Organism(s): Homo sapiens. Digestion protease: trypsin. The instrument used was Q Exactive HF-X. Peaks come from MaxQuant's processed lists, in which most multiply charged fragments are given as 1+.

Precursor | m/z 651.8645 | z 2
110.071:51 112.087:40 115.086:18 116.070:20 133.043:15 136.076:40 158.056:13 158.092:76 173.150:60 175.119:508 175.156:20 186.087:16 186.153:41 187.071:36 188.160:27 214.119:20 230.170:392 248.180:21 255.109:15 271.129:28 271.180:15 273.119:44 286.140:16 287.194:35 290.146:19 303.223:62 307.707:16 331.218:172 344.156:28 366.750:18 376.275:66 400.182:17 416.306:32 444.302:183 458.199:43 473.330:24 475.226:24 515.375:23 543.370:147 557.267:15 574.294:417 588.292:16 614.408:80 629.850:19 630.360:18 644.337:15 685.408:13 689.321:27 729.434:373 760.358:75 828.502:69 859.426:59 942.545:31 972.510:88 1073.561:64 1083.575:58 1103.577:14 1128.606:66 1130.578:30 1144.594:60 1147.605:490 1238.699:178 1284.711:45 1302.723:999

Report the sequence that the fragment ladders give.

Precursor neutral mass is 1301.714 Da (m/z 651.8645, charge state 2+).

y ladder, read from the C-terminal end, beginning with water plus a proton (19.018):
y1 175.119: +156.101 = R
y2 290.146: +115.027 = D
y4 475.226: +185.080 = a gap consistent with A + N, or G + Q
y5 574.294: +99.068 = V
y6 689.321: +115.027 = D
y7 760.358: +71.037 = A
y8 859.426: +99.068 = V
y9 972.510: +113.084 = L/I
Between the last y ion and the whole peptide (MH+): 330.21 = T with the terminal +229.16

Reading the b ions from the N-terminus, with a proton (1.007) as the start:
b1 331.218: +330.211 = T with the terminal +229.16
b2 444.302: +113.084 = L/I
b3 543.370: +99.068 = V
b4 614.408: +71.038 = A
b5 729.434: +115.026 = D
b6 828.502: +99.068 = V
b7 942.545: +114.043 = N
b(n) 1128.606: +186.061 = a gap consistent with W, or A + D, or E + G
Spacing between the final b ion and MH+ minus water: 156.11 = R

Joining the ladders at b 942.545 and y 290.146: 71.04 = A

With a calculated mass of 1301.714 Da, (+229.16)-TLVADVNADR is the matched peptide. The mass differences alone cannot distinguish L from I.

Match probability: 99%
Fragment assignments:
mz,ion
112.087,Imm-R-NH3
158.092,y1-NH3+
175.119,y1+
186.087,int NA
187.071,int AD
214.119,int VN
230.170,tag ion
273.119,y2-NH3+
286.140,int VAD
290.146,y2+
303.223,a1+
331.218,b1+
344.156,y3-NH3+
400.182,int ADVN
416.306,a2+
444.302,b2+
458.199,y4-NH3+
475.226,y4+
515.375,a3+
543.370,b3+
557.267,y5-NH3+
574.294,y5+
614.408,b4+
689.321,y6+
729.434,b5+
760.358,y7+
828.502,b6+
859.426,y8+
942.545,b7+
972.510,y9+
1128.606,b9+
1302.723,parent+